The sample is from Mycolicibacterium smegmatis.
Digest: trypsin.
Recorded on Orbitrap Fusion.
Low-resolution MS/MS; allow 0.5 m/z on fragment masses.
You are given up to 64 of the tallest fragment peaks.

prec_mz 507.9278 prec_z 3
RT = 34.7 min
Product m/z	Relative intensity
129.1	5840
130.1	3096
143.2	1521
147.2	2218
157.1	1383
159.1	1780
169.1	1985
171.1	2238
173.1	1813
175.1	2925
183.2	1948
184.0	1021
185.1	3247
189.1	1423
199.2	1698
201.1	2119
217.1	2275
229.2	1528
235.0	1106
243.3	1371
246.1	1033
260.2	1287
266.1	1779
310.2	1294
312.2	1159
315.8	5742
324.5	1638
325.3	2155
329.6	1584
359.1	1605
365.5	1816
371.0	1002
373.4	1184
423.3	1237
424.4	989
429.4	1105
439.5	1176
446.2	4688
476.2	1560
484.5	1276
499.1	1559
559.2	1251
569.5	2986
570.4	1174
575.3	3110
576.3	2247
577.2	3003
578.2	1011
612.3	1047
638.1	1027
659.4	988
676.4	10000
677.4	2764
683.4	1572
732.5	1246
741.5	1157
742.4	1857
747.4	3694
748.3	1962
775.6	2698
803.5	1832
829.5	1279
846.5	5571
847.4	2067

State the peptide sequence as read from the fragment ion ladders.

Precursor m/z 507.9278, charge 3+, neutral mass 1520.762 Da.

y series from the C-terminal end, starting value H2O + H+ (19.018):
y1 175.1: +156.1 = R
y2 246.1: +71.0 = A
y3 359.1: +113.0 = L/I
y4 446.2: +87.1 = S
y5 575.3: +129.1 = E
y6 676.4: +101.1 = T
y7 775.6: +99.2 = V
y8 846.5: +70.9 = A
Subtracting the last y ion from MH+: 675.3 = a gap of unknown composition

b ladder, read from the N-terminal end, beginning with a proton (1.007):
b ion 476.2: +475.2 = a gap of unknown composition
b ion 577.2: +101.0 = T
b ion 747.4: +170.2 = a gap that could be A + V, or G + L/I

From b 577.2, y 846.5 and the neutral mass: 99.1 = V

Putting the steps together: <gap 475.2>TVAVTESLAR. This is not a full sequence. Leu and Ile weigh the same, so both are written L.

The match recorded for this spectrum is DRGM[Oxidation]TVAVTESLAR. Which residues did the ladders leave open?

The gap of 475.2 is DRGM[Oxidation], calculated 475.185.
Its calculated mass is 1520.762 Da, and the precursor gives 1520.762.

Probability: 99%
Peak identities:
- 175.1: y1 +R
- 246.1: y2 +A
- 359.1: y3 +L
- 446.2: y4 +S
- 575.3: y5 +E
- 676.4: y6 +T
- 775.6: y7 +V
- 846.5: y8 +A
- 476.2: b4
- 577.2: b5 +T
- 747.4: b7 +VA
- 312.2: b3-NH3
- 659.4: y6-NH3 or b6-NH3
- 578.2: b5 13C
- 677.4: y6 13C
- 748.3: b7 13C
- 847.4: y8 13C